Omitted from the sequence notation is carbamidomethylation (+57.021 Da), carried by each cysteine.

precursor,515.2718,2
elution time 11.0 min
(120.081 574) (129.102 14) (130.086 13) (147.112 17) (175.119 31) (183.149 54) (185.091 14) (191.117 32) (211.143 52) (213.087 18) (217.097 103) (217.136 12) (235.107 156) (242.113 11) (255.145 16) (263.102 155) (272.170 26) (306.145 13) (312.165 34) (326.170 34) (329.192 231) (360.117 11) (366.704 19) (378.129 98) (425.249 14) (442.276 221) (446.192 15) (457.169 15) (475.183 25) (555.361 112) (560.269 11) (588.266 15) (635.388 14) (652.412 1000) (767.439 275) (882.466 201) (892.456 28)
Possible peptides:
#1 FDDPLLGPR (firm)
PTMs: none
Calculated monoisotopic mass: 1028.5291 Da
Intensity explained: 92%
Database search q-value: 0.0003
Precursor neutral mass: 1028.529 Da
Peak assignments: 652.412 (y6+), 120.081 (immonium F), 767.439 (y7+), 329.192 (y3+), 442.276 (y4+), 882.466 (y8+), 235.107 (a2+), 263.102 (b2+), 555.361 (y5+), 378.129 (b3+), 183.149 (internal PL-CO), 211.143 (internal PL), 312.165 (y3-NH3+), 326.170 (internal DPL), 175.119 (y1+), 272.170 (y2+), 475.183 (b4+), 213.087 (internal DP), 255.145 (y2-NH3+), 588.266 (b5+), 457.169 (b4-H2O+), 635.388 (y6-NH3+), 425.249 (y4-NH3+), 185.091 (internal DP-CO), 560.269 (a5+), 360.117 (b3-H2O+)

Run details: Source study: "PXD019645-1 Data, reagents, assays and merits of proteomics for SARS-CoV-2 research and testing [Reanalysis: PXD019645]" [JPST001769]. The protease here was trypsin. Instrument: Orbitrap Fusion Lumos.